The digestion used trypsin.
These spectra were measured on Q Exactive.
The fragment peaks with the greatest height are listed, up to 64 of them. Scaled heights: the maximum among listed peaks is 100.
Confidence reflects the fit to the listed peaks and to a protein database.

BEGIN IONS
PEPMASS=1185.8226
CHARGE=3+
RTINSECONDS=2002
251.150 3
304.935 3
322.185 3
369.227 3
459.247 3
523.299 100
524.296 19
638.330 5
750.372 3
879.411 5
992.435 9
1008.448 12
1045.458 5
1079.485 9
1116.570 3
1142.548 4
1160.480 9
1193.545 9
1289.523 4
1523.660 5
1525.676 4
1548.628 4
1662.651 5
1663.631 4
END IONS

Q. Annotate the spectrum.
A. y5 = 523.299 | b8 = 1008.448 | b9 = 1079.485 | b10 = 1193.545 | y10 = 1160.480 | y14 = 1662.651 | y9 = 1045.458 | b13 = 1523.660 | y6 = 638.330 | b7 = 879.411 | y11 = 1289.523 | b6 = 750.372 | b2 = 251.150 | b3 = 322.185 | y3 = 369.227 | b4 = 459.247

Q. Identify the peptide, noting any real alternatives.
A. LHAHYQEEANTDNNQQDEEEDYEDDPGPPR
Confidence: 0.99
Runners-up: none found

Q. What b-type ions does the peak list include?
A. b2, b3, b4, b6, b7, b8, b9, b10 and b13.

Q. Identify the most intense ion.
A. Ion y5 is the peak at m/z 523.299: the last 5 residues (PGPPR), charge 1+.

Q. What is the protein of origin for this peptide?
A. SAP domain-containing protein (DPMN_095967, A0A9D4L8W3), residues 42 to 71.

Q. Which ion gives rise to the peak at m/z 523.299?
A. The m/z 523.299 peak is y5, meaning the last 5 residues (PGPPR), charge 1+.